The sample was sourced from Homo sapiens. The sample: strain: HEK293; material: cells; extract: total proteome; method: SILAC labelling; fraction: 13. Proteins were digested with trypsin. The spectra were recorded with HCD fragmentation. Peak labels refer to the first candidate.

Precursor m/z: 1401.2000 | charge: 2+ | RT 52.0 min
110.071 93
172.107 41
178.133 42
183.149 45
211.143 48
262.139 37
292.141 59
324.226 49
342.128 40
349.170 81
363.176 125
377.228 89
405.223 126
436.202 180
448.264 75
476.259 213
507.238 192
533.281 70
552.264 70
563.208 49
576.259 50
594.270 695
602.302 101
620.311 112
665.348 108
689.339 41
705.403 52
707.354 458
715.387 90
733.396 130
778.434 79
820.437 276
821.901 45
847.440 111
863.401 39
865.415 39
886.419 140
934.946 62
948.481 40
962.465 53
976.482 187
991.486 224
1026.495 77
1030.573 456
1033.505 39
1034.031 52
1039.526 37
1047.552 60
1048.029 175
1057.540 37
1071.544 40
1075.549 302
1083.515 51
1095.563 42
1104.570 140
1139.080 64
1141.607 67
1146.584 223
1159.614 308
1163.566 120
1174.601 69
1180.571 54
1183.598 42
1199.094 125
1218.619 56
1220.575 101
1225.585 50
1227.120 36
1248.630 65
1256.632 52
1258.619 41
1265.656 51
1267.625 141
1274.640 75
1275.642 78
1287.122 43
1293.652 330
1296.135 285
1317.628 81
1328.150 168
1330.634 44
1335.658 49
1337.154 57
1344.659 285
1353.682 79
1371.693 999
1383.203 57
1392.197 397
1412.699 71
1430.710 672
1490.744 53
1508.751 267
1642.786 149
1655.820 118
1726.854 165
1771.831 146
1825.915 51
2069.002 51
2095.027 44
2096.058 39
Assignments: y2 +DK = 262.139; y3 +S = 349.170; y4 +S = 436.202; y5 +A = 507.238; y6 +S = 594.270; y7 +I = 707.354; y8 +I = 820.437; y10 +PI = 1030.573; y11 +E = 1159.614; y12 +D = 1274.640; y13 +P = 1371.693; y14 +H = 1508.751; y15 +F = 1655.820; y16 +A = 1726.854; y17 +V = 1825.915; y19 +NE = 2069.002; y22(2+) +GSI = 1163.566; y23(2+) +A = 1199.094; y24(2+) +H = 1267.625; y25(2+) +G = 1296.135; y26(2+) +P = 1344.659; b2 +LP = 211.143; b4 +GH = 405.223; b5 +A = 476.259; b6 +G = 533.281; b7 +S = 620.311; b8 +I = 733.396; b9 +N = 847.440; b10 +E = 976.482; b11 +V = 1075.549; b12 +A = 1146.584; b13 +F = 1293.652; b14 +H = 1430.710; b16 +PD = 1642.786; b16(2+) = 821.901; b17 +E = 1771.831; b17(2+) = 886.419; b18(2+) +P = 934.946; b19(2+) +I = 991.486; b20(2+) +I = 1048.029; b21(2+) +I = 1104.570; b23(2+) +SA = 1183.598; b24(2+) +S = 1227.120; b26(2+) +SD = 1328.150; y6-18 = 576.259; y7-18 = 689.339; y11-18 = 1141.607; y12-18 = 1256.632; y13-18 = 1353.682; y14-18 = 1490.744; y19-17(2+) = 1026.495; y24-18(2+) = 1258.619; y25-18(2+) = 1287.122; y26-18(2+) = 1335.658; b7-18 = 602.302; b8-18 = 715.387; b11-18 = 1057.540; b13-18 = 1275.642; b14-18 = 1412.699; b21-18(2+) = 1095.563; b22-18(2+) = 1139.080; b23-18(2+) = 1174.601; a2 = 183.149; a4 = 377.228; a5 = 448.264; a8 = 705.403; a10 = 948.481; a11 = 1047.552; a13 = 1265.656; prec-18(2+) = 1392.197; int. PGH = 292.141; int. PII = 324.226; int. PDE = 342.128; int. PGHA = 363.176; int. PDEPI = 552.264; int. PDEPII = 665.348; imm H = 110.071
Peptide: LPGHAGSINEVAFHPDEPIIISASSDK [99%]
Chemical formula: C124H193N33O41
Matched intensity: 91%
Bond coverage: 26 of 26
Protein's organism: Homo sapiens
Measured neutral mass: 2800.385 Da
Stretches of unproven order: none